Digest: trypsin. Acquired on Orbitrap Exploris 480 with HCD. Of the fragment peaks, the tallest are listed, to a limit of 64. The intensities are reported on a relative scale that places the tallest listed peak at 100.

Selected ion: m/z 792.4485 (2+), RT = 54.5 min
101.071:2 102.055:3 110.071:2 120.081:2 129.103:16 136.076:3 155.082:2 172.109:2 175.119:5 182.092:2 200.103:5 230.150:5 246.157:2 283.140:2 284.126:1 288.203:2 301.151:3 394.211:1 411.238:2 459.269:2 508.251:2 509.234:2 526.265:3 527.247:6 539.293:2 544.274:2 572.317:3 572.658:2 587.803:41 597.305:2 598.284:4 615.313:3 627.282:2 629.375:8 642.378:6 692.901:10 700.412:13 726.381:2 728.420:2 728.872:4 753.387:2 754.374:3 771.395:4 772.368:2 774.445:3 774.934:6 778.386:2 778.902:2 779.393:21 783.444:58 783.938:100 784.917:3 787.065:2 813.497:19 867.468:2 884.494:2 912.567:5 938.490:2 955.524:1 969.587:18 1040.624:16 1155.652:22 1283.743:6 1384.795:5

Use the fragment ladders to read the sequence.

The neutral mass of the precursor (m/z 792.4485, 2+) is 1582.882 Da.

y ions: C-terminus first, starting mass water plus a proton (19.018):
y1 175.119: +156.101 = R
y2 246.157: +71.038 = A
y4 459.269: +213.112 = possibly G + R, or N + V (order not shown)
y6 629.375: +170.106 = possibly A + V, or G + L/I (order not shown)
y7 700.412: +71.037 = A
y8 813.497: +113.085 = L/I
y9 912.567: +99.070 = V
y10 969.587: +57.020 = G
y11 1040.624: +71.037 = A
y12 1155.652: +115.028 = D
y13 1283.743: +128.091 = K
y14 1384.795: +101.052 = T
Spacing between the final y ion and MH+: 199.09 = possibly A + Q (order not shown)

b fragments, read from the N-terminus, starting with one proton (1.007):
b2 200.103: +199.096 = possibly A + Q (order not shown)
b3 301.151: +101.048 = T
b5 544.274: +243.123 = possibly D + K, or R + S (order not shown)
b6 615.313: +71.039 = A
b 771.395: +156.082 = possibly R, or G + V (order not shown)
b 884.494: +113.099 = L/I
b 955.524: +71.030 = A

Reading, N- to C-terminus: [199.096]TKDAGVLA[170.106][213.112]AR (unresolved stretches are given as masses). L = Leu or Ile.

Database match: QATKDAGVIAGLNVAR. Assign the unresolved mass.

199.096: QA, 199.096 by calculation
170.106: GL, 170.106 by calculation
213.112: NV, 213.111 by calculation
Peptide mass: 1582.879 Da (calculated).

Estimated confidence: 99%
Identified fragments:
a1 101.071
a2 172.109
y1 175.119
b2-H2O 182.092
b2 200.103
internal-TK 230.150
y2 246.157
b3-H2O 283.140
b3-NH3 284.126
b3 301.151
b4-H2O 411.238
y4 459.269
b5-H2O 526.265
b5-NH3 527.247
b5 544.274
b6-H2O 597.305
b6-NH3 598.284
b6 615.313
y6 629.375
y13²⁺ 642.378
y14²⁺ 692.901
y7 700.412
y15²⁺ 728.420
b8-H2O 753.387
b8-NH3 754.374
b8 771.395
parent-H2O²⁺ 783.444
parent-NH3²⁺ 783.938
y8 813.497
b9-NH3 867.468
b9 884.494
y9 912.567
b10-NH3 938.490
b10 955.524
y10 969.587
y11 1040.624
y12 1155.652
y13 1283.743
y14 1384.795